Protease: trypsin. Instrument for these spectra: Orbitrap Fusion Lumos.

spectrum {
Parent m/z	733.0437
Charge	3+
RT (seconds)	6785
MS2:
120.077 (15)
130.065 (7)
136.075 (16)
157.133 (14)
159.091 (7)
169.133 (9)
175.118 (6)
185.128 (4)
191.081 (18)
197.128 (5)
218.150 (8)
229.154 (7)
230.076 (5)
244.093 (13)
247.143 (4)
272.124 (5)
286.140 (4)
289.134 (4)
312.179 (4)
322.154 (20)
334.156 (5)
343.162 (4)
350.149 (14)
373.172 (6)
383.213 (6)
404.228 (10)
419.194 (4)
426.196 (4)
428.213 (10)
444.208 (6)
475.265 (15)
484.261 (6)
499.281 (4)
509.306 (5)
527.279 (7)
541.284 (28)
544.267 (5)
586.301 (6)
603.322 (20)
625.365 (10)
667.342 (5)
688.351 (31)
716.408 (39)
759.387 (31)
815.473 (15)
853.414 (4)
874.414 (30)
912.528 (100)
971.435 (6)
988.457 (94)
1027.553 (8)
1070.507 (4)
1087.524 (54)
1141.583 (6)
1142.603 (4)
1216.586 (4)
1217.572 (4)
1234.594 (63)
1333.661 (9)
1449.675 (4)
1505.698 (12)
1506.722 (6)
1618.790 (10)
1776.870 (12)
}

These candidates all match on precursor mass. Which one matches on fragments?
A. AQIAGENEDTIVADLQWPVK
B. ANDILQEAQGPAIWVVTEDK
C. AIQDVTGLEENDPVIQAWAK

The answer is C. Number of matched b and y ions: 0 for A, 1 for B and 11 for C.

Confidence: firm, 99%
Assignments: y2 (218.150); y3 (404.228); y4 (475.265); y5 (603.322); y6 (716.408); y7 (815.473); y8 (912.528); y9 (1027.553); b2 (185.128); b4 (428.213); b5 (527.279); y5-NH3 (586.301); b7-H2O (667.342); b17-NH3 (1776.870); a2 (157.133); int. QDV (343.162); int. DVTG (373.172); int. NDPV (426.196); int. QDVT (444.208); int. PVIQA (509.306); Imm-W (159.091)